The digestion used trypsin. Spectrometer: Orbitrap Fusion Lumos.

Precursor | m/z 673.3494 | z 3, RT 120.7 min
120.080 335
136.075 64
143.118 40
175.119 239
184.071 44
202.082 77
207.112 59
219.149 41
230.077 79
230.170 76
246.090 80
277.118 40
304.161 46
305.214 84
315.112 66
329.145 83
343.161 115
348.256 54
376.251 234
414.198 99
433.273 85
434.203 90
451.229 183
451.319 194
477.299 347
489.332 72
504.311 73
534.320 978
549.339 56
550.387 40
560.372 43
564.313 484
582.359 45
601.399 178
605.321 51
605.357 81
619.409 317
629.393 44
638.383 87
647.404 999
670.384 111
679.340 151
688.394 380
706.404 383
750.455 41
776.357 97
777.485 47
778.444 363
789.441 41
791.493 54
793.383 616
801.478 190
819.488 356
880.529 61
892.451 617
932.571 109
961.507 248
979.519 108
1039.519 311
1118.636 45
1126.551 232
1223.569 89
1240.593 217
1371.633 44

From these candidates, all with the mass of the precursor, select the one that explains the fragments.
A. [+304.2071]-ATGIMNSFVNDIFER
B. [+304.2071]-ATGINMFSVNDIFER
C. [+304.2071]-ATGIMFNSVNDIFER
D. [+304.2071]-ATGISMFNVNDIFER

Best fit: A

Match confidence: very high, 99%
Peak annotations:
* 647.404 = b_4
* 534.320 = b_3
* 892.451 = y_7
* 793.383 = y_6
* 564.313 = y_4
* 778.444 = b_5
* 477.299 = b_2
* 120.080 = F immonium
* 619.409 = a_4
* 1039.519 = y_8
* 961.507 = b_7-H2O
* 175.119 = y_1
* 376.251 = b_1
* 1126.551 = y_9
* 1240.593 = y_10
* 451.229 = y_3
* 679.340 = y_5
* 343.161 = int. NDI
* 979.519 = b_7
* 776.357 = y_6-NH3
* 434.203 = y_3-NH3
* 1223.569 = y_10-NH3
* 305.214 = cleaved tag
* 329.145 = int. VND
* 246.090 = int. MN
* 230.077 = int. ND
* 202.082 = int. NS
* 348.256 = a_1
* 304.161 = y_2
* 629.393 = b_4-H2O
* 1371.633 = y_11
* 184.071 = int. NS-H2O
* 750.455 = a_5
* 277.118 = int. FE